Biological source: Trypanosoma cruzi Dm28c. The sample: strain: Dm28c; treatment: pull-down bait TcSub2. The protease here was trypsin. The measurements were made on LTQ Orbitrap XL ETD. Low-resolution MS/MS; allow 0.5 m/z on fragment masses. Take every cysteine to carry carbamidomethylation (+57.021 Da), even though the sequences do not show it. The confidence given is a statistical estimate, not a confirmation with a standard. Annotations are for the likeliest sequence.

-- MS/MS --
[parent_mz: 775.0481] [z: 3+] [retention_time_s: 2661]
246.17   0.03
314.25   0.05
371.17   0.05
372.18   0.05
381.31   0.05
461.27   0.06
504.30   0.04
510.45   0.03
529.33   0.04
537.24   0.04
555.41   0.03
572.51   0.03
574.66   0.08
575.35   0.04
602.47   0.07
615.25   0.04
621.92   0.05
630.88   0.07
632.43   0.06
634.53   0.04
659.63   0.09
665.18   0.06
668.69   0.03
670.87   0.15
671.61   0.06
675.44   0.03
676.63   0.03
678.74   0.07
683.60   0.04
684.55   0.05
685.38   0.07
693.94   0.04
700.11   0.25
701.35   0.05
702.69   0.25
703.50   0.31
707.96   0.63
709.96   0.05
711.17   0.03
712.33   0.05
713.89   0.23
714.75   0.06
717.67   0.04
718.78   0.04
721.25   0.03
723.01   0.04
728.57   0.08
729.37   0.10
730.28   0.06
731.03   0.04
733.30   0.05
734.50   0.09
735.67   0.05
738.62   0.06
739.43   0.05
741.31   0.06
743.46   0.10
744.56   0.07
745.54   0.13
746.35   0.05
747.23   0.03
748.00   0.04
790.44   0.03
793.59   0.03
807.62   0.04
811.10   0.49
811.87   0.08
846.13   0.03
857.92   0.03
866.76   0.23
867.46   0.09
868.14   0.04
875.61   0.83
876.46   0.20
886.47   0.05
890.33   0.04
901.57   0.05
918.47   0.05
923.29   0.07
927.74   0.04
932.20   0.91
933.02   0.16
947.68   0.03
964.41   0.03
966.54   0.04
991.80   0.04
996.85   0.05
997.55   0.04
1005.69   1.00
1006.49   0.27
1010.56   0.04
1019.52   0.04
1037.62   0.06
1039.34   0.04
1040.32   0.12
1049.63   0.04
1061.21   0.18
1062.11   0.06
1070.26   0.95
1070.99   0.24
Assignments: 246.17: y2, 504.30: y4, 632.43: y5, 890.33: y7, 1019.52: y8, 659.63: y11^2+, 702.69: y12^2+, 811.10: y14^2+, 875.61: y15^2+, 932.20: y16^2+, 1005.69: y17^2+, 670.87: y17^3+, 1070.26: y18^2+, 713.89: y18^3+, 314.25: b3, 461.27: b4, 743.46: y6-H2O, 1061.21: y18-H2O^2+
Top hit: AIEFLETDSGLKEEEKEEAR
Certainty: 99%
Formula: C99H159N25O39; Calculated monoisotopic mass: 2322.1227 Da; Error: -0.1 ppm; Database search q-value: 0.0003; Protein: peptidylprolyl isomerase (TCDM_09867, V5AP12); Residues: 359-378; Order not fixed by the main ion series: A1-I2, T7-D8, G10-K12, A19-R20